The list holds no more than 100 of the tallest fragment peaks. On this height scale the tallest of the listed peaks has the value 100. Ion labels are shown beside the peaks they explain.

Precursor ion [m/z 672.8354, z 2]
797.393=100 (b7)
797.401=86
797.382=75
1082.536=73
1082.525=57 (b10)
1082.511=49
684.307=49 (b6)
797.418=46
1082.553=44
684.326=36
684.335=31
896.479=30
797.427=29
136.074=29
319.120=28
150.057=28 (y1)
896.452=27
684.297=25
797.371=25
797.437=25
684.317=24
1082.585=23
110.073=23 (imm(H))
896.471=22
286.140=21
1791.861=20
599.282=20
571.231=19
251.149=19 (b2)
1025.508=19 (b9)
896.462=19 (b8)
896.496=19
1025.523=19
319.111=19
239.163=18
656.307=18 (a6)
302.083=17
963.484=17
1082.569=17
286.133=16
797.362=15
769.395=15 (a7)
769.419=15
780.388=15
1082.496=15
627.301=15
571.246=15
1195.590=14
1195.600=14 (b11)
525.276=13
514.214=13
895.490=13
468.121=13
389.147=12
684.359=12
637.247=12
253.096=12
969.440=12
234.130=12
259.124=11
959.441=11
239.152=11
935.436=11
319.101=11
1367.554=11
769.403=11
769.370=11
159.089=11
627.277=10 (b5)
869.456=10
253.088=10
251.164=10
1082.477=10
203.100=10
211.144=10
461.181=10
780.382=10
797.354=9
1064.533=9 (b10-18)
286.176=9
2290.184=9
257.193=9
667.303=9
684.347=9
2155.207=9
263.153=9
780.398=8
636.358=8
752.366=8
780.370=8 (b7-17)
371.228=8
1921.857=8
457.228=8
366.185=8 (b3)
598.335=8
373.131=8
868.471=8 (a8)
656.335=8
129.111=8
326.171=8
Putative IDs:
1. IHDNFGIVEGLM (prob. 0.99)
Modifications: none; Molecular formula: C60H93N15O18S; Calculated mass: 1343.6544 Da; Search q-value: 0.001; Protein: Glyceraldehyde-3-phosphate dehydrogenase (GAPDH, P04406); Protein positions: 164-175; Protein's organism: Homo sapiens

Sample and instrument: Sampled organism(s): Homo sapiens. Experimental condition: run type: fraction series; strain: IHW09090; material: HLA-homozygous B lymphoblastoid cells; medium: RPMI with 15% fetal bovine serum and sodium pyruvate; extract: HLA-DQ-bound peptides (SPVL3 antibody affinity eluate); fraction: RP-HPLC fraction 25. Protease: none. Spectra were acquired on TripleTOF 5600.